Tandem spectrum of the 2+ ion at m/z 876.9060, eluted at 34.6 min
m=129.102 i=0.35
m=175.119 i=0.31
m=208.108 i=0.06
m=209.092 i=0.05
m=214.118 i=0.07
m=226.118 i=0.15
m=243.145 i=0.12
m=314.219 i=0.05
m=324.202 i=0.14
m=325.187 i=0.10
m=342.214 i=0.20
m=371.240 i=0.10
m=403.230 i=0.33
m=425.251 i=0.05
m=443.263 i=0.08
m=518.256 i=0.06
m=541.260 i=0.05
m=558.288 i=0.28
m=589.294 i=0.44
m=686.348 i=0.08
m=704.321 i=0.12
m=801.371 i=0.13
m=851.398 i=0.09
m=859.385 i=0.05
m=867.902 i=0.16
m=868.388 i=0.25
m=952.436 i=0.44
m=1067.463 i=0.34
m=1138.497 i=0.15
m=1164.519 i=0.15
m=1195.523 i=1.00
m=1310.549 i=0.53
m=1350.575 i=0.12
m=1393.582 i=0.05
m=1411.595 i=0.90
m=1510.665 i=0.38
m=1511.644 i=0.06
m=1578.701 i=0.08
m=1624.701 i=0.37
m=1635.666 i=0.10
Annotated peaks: {"175.119": "y1 +R", "403.230": "y3 +LD", "518.256": "y4 +D", "589.294": "y5 +A", "704.321": "y6 +D", "952.436": "y8 +TF", "1067.463": "y9 +D", "1138.497": "y10 +A", "1195.523": "y11 +G", "1310.549": "y12 +D", "1411.595": "y13 +T", "1510.665": "y14 +V", "1624.701": "y15 +N", "243.145": "b2 +KN", "342.214": "b3 +V", "443.263": "b4 +T", "558.288": "b5 +D", "686.348": "b7 +GA", "801.371": "b8 +D", "1164.519": "b11 +TFD", "1350.575": "b13 +AD", "1578.701": "b15 +LD", "1393.582": "y13-H2O", "226.118": "b2-NH3", "324.202": "b3-H2O", "325.187": "b3-NH3", "425.251": "b4-H2O", "541.260": "b5-NH3", "314.219": "a3", "867.902": "p-H2O^2+", "868.388": "p-NH3^2+", "214.118": "int NV"}
Shortlist: {"KNVTDGADTFDADLDR": "99%"}
Modifications: none
Chemical formula: C72H113N21O30
Calculated mass: 1751.7962 Da
Matched intensity: 90%
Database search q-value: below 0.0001
Organism: Sordaria macrospora
Measured neutral mass: 1751.797 Da
Residues the ladder does not order: T9-F10, L14-D15

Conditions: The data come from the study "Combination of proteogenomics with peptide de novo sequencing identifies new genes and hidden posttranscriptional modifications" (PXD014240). The specimen is from Sordaria macrospora. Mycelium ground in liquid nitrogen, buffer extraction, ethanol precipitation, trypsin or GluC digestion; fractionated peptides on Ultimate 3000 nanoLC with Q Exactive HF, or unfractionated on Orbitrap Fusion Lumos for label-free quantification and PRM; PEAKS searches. Sample details: strain: R19027 (wild type); genotype: wild type; genome: PRJNA391581; material: mycelium; time: 7 days; medium: BMM liquid medium; method: trypsin digestion, pH 8. Protease for the digest: trypsin.